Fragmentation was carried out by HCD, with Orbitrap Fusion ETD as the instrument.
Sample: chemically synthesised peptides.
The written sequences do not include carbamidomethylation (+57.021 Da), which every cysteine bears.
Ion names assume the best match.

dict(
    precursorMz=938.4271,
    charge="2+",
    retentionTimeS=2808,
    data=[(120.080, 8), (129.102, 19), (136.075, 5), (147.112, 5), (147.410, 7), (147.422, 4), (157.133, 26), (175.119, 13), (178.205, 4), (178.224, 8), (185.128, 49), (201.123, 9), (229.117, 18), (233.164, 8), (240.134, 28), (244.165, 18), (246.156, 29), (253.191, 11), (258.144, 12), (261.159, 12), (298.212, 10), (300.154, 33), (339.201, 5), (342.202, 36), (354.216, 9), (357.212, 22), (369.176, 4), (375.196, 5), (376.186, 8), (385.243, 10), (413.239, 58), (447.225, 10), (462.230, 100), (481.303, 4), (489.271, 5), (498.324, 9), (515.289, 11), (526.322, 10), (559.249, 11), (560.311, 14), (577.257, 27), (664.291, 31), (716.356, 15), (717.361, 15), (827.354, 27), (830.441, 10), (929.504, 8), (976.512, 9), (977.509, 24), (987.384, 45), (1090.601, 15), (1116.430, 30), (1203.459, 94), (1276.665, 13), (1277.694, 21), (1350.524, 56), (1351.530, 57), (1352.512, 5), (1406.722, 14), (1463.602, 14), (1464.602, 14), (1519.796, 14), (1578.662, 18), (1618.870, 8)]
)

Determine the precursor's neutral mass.
1874.840 Da, obtained as 2 × (m/z − 1.00728).

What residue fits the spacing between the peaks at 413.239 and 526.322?
Peak-to-peak difference 113.083; matches leucine or isoleucine (L/I), residue mass 113.084.

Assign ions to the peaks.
{"y1 +R": 175.119, "y2 +A": 246.156, "y3 +E": 375.196, "y4 +S": 462.230, "y5 +N[Deamidated]": 577.257, "y6 +S": 664.291, "y7 +Y": 827.354, "y8 +C": 987.384, "y9 +E": 1116.430, "y10 +S": 1203.459, "y11 +F": 1350.524, "y12 +L": 1463.602, "b2 +LA": 185.128, "b3 +L": 298.212, "b4 +D": 413.239, "b5 +L": 526.322, "y5-H2O": 559.249, "a2": 157.133, "a4": 385.243, "a5": 498.324, "int. LD-CO": 201.123, "int. LD": 229.117, "int. LF-CO": 233.164, "int. LF": 261.159, "int. ALD": 300.154, "int. LDL": 342.202, "int. DLF": 376.186, "int. LDLF": 489.271, "imm F": 120.080, "imm Y": 136.075, "y11 isotope": 1351.530, "y11 2nd isotope": 1352.512, "y12 isotope": 1464.602}

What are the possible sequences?
LALDLFSECYSN[Deamidated]SEAR
Match probability: 0.99

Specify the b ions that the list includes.
b2, b3, b4 and b5.

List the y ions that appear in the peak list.
y1, y2, y3, y4, y5, y6, y7, y8, y9, y10, y11 and y12.